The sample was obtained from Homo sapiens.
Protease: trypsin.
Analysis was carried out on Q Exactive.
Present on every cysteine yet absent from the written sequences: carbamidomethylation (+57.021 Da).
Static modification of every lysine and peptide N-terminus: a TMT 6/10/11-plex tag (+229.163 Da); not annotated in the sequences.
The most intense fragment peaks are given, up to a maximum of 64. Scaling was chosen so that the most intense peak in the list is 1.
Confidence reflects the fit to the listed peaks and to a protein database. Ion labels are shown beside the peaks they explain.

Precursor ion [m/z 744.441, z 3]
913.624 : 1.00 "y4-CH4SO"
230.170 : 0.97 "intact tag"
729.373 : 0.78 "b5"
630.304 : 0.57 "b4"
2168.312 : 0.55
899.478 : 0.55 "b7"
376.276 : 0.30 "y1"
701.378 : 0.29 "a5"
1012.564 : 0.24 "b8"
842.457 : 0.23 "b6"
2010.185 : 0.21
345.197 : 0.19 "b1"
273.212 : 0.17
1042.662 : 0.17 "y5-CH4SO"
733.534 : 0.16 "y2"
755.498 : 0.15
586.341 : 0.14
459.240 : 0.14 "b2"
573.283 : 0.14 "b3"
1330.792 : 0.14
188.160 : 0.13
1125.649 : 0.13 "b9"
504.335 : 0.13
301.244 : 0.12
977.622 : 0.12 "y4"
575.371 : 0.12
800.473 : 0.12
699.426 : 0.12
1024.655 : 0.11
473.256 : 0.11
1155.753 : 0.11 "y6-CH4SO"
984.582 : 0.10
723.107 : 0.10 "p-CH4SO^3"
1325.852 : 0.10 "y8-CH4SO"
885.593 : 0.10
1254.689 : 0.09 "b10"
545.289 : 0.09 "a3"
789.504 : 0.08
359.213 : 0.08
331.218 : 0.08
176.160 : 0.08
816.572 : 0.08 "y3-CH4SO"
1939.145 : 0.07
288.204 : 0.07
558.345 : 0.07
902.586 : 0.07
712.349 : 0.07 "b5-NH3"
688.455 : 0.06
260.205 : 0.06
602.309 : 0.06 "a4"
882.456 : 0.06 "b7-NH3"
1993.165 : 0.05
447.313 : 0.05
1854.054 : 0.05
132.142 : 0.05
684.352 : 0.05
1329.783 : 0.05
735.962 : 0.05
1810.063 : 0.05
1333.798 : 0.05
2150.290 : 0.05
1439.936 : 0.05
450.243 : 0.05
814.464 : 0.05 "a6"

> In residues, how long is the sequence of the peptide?
The peptide is 14 residues long.

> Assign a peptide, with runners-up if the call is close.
{"DNNGVIGLLEPM(+15.99)KK": "confident"}

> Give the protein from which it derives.
Regulator of chromosome condensation (RCC1, P18754), residues 148 to 161.

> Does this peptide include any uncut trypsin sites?
1 altogether: after K13.

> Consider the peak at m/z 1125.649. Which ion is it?
The peak at m/z 1125.649 comes from b9, that is, the first 9 residues (DNNGVIGLL), charge 1+.

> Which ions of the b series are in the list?
b1, b2, b3, b4, b5, b6, b7, b8, b9 and b10.